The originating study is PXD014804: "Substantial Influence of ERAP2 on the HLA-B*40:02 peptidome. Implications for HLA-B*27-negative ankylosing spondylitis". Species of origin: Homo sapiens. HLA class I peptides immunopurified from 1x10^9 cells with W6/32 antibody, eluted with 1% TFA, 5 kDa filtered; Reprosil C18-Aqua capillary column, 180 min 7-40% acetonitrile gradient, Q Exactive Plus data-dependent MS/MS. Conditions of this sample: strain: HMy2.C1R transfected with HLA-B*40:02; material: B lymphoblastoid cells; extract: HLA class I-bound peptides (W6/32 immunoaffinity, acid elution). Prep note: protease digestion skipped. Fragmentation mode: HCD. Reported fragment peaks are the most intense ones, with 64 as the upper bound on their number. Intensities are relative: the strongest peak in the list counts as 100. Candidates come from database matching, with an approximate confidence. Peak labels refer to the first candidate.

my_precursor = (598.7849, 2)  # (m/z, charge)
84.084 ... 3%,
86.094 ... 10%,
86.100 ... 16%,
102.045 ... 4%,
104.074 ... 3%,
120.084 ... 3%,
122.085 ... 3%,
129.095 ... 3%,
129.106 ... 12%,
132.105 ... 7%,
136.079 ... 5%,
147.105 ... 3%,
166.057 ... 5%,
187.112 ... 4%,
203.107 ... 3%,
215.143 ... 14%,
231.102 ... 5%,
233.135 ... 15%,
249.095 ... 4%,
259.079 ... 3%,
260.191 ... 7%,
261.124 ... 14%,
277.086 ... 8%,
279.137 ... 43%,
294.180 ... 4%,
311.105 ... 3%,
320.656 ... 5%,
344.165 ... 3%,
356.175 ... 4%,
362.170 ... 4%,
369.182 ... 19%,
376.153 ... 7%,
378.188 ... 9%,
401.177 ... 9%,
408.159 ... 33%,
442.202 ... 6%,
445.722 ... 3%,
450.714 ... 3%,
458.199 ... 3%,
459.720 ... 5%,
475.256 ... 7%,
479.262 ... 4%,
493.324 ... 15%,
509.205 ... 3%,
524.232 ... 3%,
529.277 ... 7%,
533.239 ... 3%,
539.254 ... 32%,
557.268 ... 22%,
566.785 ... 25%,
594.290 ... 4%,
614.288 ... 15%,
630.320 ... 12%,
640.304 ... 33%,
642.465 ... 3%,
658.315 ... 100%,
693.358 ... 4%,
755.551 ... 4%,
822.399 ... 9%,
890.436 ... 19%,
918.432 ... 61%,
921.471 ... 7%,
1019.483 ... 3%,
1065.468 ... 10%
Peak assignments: {"279.137": "y2", "442.202": "y3", "539.254": "y4", "640.304": "y5", "401.177": "b3", "458.199": "b4", "557.268": "b5", "658.315": "b6", "378.188": "b7²⁺", "918.432": "b8", "459.720": "b8²⁺", "1065.468": "b9", "533.239": "b9²⁺", "475.256": "y4-CH4SO", "320.656": "b6-H2O²⁺", "369.182": "b7-H2O²⁺", "450.714": "b8-H2O²⁺", "524.232": "b9-H2O²⁺", "529.277": "a5", "630.320": "a6", "890.436": "a8", "566.785": "parent-CH4SO²⁺", "261.124": "PY internal", "311.105": "YM(ox) internal", "362.170": "TPY internal", "408.159": "PYM(ox) internal", "509.205": "TPYM(ox) internal"}
Leading candidate: REDGVTPYM(ox)I (firm)
Molecular formula: C51H81N13O18S; Theoretical neutral mass: 1195.5543 Da; Mass error: +0.8 ppm; Backbone bonds with an ion: 7 of 9; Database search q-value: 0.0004; Protein match: Translationally-controlled tumor protein (TPT1, P13693); Protein positions: 152-161; Taxon: Homo sapiens; Neutral mass: 1195.555 Da; Stretches of unproven order: R1-D3
Apparently also in the isolation window: M(ox)EVEVDGQKF, charge 2, m/z 599.28; its peaks: b2 277.086, y2 294.180, b3 376.153, y4 479.262, y5 594.290, y6 693.358, y7 822.399, y8 921.471